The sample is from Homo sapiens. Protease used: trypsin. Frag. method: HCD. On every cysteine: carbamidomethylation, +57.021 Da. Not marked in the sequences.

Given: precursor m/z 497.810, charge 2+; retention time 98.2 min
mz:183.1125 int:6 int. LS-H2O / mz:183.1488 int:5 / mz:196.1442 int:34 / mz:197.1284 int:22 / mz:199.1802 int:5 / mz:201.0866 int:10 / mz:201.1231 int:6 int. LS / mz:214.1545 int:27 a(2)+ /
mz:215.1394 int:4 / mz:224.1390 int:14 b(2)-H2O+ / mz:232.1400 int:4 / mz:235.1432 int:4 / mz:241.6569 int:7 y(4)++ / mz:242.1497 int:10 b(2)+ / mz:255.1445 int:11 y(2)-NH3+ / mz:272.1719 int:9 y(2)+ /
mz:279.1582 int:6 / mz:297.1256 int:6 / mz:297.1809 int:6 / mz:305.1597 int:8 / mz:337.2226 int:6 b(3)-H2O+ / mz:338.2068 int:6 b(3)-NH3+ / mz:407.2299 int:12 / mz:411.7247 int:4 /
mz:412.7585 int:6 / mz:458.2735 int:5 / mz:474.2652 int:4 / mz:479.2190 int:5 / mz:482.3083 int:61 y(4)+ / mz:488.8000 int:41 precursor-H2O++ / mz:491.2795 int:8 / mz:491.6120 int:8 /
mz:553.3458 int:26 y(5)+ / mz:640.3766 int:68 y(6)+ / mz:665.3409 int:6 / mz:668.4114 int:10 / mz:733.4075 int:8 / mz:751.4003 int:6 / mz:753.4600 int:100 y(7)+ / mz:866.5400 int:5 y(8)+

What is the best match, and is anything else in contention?
1) QILSAPLPR (99%)